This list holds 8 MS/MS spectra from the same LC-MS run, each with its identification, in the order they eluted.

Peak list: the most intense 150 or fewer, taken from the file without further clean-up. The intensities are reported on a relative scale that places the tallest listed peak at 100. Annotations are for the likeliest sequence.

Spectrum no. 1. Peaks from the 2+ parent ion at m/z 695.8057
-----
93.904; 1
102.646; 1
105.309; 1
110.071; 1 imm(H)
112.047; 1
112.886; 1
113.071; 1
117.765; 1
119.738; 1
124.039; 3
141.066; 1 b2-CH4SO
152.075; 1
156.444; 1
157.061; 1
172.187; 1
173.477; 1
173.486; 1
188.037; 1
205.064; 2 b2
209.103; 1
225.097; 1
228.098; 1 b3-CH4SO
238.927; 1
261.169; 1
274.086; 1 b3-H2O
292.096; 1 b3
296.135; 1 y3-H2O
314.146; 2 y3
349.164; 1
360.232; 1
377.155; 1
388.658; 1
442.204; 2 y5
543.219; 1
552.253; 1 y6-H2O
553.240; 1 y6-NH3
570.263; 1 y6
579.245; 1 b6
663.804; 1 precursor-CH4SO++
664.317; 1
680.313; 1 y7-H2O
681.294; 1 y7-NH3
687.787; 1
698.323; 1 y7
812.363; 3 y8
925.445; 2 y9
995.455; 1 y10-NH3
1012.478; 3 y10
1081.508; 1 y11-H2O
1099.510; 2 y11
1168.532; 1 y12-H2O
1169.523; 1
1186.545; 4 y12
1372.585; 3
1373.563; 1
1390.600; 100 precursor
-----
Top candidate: GM(+15.99)SSSLNQQGAHSA - 99%

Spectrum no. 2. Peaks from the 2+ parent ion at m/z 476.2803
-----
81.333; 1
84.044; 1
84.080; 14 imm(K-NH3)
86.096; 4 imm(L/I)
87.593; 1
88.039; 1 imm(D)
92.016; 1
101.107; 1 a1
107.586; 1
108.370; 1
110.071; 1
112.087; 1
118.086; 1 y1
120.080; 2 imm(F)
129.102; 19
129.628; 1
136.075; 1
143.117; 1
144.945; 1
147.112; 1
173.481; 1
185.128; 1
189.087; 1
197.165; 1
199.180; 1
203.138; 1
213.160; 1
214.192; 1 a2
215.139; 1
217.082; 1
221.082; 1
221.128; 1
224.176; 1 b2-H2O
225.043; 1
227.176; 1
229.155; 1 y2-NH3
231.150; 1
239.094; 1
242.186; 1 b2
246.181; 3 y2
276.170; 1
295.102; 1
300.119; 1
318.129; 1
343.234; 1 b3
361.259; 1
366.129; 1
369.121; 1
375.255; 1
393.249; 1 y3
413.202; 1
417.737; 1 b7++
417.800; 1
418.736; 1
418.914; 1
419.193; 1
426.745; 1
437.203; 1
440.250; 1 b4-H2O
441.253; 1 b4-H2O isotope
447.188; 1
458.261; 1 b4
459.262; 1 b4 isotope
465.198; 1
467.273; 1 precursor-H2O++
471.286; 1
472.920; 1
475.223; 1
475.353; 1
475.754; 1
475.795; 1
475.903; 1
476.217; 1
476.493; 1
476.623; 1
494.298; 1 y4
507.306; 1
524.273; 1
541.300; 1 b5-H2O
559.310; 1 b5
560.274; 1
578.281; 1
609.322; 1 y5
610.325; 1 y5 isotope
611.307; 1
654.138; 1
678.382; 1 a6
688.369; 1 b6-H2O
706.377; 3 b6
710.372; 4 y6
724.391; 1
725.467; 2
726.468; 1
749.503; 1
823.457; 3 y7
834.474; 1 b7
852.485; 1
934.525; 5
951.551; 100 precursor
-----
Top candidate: KITDTFKV - 90%

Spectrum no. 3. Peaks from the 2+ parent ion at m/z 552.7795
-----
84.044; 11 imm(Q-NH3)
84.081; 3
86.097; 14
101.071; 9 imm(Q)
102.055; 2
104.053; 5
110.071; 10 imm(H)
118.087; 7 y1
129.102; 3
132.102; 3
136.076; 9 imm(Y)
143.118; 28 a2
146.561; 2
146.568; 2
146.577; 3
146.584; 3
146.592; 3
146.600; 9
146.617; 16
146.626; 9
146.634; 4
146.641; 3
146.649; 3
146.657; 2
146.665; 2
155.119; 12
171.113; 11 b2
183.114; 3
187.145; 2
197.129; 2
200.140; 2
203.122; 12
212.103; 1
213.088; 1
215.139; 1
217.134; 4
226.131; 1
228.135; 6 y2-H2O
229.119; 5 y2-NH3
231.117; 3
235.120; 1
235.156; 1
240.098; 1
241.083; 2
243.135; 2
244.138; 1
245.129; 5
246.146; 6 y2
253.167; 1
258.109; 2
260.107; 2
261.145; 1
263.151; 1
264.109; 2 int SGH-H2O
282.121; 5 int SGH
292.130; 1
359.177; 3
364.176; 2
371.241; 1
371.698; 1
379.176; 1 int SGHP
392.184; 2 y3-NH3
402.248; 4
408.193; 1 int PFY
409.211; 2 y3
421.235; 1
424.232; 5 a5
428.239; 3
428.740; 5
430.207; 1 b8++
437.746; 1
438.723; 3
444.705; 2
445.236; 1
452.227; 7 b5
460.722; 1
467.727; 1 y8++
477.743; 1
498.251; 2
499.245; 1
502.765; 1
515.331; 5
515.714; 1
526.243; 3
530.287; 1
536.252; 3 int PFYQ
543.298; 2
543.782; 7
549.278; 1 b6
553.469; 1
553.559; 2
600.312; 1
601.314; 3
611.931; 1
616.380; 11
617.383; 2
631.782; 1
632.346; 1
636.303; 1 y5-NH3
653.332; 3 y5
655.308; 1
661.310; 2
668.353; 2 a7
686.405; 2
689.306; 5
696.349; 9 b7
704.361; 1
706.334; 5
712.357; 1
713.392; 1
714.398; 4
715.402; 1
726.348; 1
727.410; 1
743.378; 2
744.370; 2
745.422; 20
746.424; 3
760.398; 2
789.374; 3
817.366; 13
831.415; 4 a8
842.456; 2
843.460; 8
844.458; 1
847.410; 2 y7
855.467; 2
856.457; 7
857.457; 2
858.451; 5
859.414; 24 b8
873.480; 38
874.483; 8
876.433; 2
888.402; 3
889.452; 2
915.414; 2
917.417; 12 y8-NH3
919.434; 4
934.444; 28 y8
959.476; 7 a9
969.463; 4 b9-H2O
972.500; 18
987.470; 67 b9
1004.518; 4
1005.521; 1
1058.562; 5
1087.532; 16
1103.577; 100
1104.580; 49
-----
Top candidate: AVSGHPFYQV - 99%
Further peaks fit a co-eluting peptide: VMQETLRNL (2+, m/z 552.30): y1 132.102, b2 231.117, b3 359.177, y3 402.248, y4 515.331, y5 616.380, y6 745.422, b7 858.451, y7 873.480, b8 972.500, y8 1004.518

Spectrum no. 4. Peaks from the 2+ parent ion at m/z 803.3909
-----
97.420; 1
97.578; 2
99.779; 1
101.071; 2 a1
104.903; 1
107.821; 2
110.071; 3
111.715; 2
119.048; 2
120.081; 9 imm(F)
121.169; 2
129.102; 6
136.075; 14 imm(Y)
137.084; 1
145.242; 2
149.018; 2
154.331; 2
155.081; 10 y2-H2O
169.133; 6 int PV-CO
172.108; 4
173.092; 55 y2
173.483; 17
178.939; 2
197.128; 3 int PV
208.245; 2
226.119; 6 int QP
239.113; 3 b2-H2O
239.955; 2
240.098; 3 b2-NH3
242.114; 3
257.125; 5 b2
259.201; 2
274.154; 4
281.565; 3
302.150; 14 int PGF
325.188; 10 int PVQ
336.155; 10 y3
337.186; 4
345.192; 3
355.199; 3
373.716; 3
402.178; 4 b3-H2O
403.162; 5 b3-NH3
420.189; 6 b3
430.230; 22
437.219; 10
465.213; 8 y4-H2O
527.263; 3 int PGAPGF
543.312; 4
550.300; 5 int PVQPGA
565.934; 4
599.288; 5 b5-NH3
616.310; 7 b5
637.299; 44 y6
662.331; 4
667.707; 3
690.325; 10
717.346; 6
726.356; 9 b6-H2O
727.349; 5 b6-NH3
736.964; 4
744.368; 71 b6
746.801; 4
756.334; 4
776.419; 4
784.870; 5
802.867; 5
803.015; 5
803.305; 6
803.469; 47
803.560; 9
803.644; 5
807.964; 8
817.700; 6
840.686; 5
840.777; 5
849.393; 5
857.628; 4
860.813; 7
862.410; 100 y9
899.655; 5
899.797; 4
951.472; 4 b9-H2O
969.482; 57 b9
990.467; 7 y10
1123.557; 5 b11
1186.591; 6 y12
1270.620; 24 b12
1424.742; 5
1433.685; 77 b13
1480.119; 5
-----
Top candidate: QQYPVQPGAPGFYPG - 99%

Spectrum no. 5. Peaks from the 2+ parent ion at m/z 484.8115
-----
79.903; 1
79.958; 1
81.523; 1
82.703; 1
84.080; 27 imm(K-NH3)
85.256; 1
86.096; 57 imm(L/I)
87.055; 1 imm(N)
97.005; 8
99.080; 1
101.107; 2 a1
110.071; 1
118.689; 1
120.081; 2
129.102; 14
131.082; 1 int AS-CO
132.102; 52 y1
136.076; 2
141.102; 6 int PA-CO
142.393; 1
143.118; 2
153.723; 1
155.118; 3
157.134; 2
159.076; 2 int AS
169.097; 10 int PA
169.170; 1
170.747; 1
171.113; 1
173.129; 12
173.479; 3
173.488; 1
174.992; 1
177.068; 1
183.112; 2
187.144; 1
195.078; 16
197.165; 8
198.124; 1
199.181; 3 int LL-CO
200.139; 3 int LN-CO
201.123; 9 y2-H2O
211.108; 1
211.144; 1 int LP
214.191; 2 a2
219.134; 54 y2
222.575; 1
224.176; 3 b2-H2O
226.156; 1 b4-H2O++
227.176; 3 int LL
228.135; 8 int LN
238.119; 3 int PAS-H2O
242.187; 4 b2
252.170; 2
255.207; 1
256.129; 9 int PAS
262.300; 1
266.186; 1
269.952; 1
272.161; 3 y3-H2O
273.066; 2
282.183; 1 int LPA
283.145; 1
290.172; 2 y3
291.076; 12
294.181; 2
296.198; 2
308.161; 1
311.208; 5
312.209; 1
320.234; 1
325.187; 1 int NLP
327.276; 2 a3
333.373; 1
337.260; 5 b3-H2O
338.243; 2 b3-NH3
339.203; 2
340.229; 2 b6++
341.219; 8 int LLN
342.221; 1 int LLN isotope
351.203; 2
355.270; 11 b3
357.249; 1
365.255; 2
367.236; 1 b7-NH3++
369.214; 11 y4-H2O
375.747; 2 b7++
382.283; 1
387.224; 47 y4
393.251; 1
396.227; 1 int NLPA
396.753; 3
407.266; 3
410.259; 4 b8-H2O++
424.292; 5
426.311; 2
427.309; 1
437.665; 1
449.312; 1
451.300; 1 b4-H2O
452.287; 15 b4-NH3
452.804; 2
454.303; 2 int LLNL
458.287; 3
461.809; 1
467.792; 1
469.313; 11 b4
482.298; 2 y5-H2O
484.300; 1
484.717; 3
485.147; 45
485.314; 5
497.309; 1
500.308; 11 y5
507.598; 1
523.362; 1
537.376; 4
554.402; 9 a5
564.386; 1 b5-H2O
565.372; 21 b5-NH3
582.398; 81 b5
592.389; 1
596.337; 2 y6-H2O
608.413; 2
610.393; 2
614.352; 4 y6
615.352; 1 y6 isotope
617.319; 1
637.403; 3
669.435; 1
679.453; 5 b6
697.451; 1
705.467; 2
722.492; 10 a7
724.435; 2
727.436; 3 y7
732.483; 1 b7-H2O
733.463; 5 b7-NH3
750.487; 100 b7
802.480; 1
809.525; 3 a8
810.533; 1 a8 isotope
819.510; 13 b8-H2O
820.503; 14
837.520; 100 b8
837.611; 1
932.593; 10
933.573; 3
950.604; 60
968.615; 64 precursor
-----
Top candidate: KLLNLPASL - 99%

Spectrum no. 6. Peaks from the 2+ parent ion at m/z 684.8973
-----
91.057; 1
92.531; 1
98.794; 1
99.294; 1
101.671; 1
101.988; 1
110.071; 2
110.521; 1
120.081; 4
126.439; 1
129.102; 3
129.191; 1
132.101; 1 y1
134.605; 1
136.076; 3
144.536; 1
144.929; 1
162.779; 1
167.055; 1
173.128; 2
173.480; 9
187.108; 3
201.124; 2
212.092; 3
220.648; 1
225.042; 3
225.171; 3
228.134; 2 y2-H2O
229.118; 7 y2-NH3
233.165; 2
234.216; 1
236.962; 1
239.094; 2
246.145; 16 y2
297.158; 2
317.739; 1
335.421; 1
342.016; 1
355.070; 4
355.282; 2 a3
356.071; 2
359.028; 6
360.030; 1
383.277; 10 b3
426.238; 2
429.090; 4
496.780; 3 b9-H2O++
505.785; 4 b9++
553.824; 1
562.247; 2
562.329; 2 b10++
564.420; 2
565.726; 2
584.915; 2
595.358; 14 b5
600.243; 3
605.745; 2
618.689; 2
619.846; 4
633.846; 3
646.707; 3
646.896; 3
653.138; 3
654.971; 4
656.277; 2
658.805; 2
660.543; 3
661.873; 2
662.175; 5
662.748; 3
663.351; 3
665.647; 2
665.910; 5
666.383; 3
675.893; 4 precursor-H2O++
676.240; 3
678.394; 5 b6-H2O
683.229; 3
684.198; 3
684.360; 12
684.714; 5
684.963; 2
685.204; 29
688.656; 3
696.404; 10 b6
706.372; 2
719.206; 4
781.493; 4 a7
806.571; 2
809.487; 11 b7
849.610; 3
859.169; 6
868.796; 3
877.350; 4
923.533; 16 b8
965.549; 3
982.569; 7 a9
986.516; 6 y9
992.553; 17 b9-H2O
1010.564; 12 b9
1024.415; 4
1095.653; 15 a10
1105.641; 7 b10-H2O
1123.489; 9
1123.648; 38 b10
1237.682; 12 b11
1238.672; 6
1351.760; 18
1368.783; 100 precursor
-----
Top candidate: RLLPDTINSINL - 99%

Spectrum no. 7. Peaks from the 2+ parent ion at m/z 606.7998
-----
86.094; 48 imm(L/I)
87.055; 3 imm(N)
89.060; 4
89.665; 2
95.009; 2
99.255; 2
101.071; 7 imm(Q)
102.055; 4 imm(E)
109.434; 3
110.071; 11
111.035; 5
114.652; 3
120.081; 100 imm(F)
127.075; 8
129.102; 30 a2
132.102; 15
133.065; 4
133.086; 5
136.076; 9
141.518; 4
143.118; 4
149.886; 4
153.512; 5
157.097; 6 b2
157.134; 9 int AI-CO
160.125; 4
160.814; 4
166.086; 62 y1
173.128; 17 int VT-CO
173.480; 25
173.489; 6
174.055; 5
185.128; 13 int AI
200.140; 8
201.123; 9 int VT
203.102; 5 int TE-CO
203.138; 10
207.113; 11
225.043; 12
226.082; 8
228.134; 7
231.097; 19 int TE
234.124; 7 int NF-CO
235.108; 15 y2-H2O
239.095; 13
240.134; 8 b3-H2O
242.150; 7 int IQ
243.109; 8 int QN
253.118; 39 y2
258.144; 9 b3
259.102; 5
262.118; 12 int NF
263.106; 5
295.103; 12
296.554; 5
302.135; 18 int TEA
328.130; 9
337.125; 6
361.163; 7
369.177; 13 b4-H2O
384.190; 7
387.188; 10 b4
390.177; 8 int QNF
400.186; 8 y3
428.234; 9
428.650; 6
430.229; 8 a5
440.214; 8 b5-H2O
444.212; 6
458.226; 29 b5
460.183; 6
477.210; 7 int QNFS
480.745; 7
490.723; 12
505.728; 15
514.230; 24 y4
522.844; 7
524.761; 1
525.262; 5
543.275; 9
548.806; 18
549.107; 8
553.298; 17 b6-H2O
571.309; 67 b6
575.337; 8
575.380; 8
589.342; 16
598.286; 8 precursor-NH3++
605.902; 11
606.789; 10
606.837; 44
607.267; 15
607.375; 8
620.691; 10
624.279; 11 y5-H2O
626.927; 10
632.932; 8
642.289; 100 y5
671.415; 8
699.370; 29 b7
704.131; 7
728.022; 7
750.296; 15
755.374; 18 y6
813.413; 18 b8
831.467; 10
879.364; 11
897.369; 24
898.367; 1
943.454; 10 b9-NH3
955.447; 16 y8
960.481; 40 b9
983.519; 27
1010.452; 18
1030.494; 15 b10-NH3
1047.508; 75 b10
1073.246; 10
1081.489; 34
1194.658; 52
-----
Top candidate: GVTEAIQNFSF - 99%

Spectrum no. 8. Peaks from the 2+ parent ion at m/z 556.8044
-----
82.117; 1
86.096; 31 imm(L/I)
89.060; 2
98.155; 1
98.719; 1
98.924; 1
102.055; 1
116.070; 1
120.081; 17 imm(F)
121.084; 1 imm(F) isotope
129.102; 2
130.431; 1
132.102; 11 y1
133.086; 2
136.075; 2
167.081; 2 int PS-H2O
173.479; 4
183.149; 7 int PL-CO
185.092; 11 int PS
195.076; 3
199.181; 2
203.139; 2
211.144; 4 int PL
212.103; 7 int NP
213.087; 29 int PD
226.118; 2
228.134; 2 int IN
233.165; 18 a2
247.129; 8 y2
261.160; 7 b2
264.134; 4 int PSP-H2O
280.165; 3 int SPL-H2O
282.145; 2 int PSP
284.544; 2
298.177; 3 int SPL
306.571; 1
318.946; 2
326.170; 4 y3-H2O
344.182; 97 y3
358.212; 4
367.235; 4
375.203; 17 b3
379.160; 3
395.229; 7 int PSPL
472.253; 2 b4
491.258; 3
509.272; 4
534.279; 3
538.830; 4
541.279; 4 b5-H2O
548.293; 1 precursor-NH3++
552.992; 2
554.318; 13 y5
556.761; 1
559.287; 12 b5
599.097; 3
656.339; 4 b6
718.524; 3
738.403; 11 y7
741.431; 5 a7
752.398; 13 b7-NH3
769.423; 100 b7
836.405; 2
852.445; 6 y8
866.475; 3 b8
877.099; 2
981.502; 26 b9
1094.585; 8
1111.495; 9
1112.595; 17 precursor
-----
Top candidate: FINPSPLPDL - 99%

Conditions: The sample analysed here came from Homo sapiens. The sample: run type: fraction series; strain: SK-N-MC expressing HLA-A*02:01; material: cells; health: Ewing sarcoma; treatment: untreated; extract: HLA class I peptides (bb7.2 immunoprecipitation); fraction: 9. The samples were not digested with a protease. Mass spectrometer: Orbitrap Fusion.